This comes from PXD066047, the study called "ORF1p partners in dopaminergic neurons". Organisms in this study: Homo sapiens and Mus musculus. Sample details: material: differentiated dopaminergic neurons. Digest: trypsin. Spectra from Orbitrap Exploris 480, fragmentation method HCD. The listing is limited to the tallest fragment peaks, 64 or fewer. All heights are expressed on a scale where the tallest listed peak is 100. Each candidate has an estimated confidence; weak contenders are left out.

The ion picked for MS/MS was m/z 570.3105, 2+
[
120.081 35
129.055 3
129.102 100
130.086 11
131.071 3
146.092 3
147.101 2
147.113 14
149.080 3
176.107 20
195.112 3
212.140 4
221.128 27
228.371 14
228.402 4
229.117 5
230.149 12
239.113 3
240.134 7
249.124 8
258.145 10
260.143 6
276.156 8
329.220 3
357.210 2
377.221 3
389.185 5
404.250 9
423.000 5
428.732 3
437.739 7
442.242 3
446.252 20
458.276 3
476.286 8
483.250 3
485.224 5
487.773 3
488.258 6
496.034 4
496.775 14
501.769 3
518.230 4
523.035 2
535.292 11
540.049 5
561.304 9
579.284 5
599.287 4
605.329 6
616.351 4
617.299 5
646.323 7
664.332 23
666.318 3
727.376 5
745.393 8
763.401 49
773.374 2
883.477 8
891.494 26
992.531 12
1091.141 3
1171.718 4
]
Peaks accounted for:
120.081	imm F
129.102	y_1-H2O
130.086	y_1-NH3
147.113	y_1
212.140	internal TK-H2O
221.128	a_2
229.117	internal VE
230.149	internal TK
249.124	b_2
258.145	y_2-H2O
260.143	internal MK
276.156	y_2
329.220	internal TKV
357.210	internal KVE
377.221	b_3
389.185	internal EMK
404.250	y_3
437.739	y_7-NH3++
446.252	y_7++
458.276	b_4-H2O
476.286	b_4
487.773	y_8-H2O++
496.775	y_8++
518.230	internal EMKE
535.292	y_4
561.304	parent-H2O++
605.329	b_5
646.323	y_5-H2O
664.332	y_5
745.393	y_6-H2O
763.401	y_6
891.494	y_7
Peptide candidates:
1. FTKVEMKEK, very strong
Formula: C51H86N12O15S | Theoretical neutral mass: 1138.6056 Da | Precursor mass error: +0.7 ppm | Explained intensity: 75% | Cleavages seen: 8 of 8 | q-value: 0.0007 | Protein: LINE-1 retrotransposable element ORF1 protein (L1RE1, Q9UN81)